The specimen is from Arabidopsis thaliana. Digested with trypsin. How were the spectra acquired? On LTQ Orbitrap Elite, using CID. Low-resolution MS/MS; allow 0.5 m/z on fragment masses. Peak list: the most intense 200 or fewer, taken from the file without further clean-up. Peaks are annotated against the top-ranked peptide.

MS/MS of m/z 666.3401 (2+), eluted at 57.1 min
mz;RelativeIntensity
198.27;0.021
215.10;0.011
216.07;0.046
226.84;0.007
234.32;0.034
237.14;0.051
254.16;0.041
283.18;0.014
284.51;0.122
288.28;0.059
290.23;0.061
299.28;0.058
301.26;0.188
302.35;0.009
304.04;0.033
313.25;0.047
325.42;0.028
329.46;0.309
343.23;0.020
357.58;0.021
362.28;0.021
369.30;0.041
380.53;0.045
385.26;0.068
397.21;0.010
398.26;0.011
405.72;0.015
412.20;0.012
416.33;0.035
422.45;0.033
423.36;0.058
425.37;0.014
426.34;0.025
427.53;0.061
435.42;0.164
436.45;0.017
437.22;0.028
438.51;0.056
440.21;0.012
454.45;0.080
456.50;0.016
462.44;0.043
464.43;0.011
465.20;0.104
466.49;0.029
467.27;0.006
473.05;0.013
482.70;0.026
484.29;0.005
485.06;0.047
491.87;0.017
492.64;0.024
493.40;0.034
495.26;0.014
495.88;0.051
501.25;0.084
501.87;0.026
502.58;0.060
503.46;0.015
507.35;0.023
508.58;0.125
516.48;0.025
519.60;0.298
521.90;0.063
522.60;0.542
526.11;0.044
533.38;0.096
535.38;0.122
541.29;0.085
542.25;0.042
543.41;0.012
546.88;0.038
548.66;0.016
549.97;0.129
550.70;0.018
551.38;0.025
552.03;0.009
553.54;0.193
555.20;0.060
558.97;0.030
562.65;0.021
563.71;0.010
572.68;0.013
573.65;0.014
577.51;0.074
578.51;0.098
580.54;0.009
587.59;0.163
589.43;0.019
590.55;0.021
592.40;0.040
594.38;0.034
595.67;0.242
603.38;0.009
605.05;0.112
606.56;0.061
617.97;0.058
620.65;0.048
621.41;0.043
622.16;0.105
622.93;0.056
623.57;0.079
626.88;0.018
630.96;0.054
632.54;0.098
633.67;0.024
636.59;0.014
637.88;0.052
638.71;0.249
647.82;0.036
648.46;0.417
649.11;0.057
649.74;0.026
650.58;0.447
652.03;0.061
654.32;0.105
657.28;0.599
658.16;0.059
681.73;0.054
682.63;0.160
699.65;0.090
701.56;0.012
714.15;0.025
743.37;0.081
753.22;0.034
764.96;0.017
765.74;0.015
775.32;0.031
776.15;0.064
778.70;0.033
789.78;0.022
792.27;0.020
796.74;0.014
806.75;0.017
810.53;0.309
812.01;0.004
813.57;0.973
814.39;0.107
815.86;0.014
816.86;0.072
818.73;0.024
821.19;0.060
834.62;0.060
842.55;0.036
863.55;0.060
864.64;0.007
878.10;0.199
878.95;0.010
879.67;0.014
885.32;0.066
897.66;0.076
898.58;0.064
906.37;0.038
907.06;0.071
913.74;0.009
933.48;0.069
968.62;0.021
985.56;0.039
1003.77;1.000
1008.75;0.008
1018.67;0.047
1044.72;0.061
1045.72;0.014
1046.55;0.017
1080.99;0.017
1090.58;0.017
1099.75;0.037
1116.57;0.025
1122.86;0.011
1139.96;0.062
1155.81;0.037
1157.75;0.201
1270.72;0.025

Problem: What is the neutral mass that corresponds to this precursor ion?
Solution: Mass (neutral) 1330.666 Da, computed as (m/z − 1.00728) × 2.

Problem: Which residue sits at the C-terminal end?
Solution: Arginine, i.e. R.

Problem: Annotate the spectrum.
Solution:
ion	m/z
y2 +LR	288.28
y3 +F	435.42
y4 +S	522.60
y5 +Q	650.58
y6 +Y	813.57
y7 +W[Trp->Kynurenin]	1003.77
y9^2 +GL	587.59
b4	329.46
b5 +W[Trp->Kynurenin]	519.60
b6 +Y	682.63
b7 +Q	810.53
b8 +S	897.66
b9 +F	1044.72
b10 +L	1157.75
y5-H2O	632.54
y8-H2O^2	549.97
y9-H2O	1155.81
y9-H2O^2	578.51
y10-H2O^2	622.16
b3-H2O	198.27
a4	301.26
parent-H2O^2	657.28
y3 isotope	436.45
y6 isotope	814.39
b9 isotope	1045.72

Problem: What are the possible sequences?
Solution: ASGLW[Trp->Kynurenin]YQSFLR
Probability: 0.90

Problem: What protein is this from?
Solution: Myrosinase 2 (TGG2, Q9C5C2), residues 513 to 523 (shared; other genes: 4).

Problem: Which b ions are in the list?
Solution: b4, b5, b6, b7, b8, b9 and b10.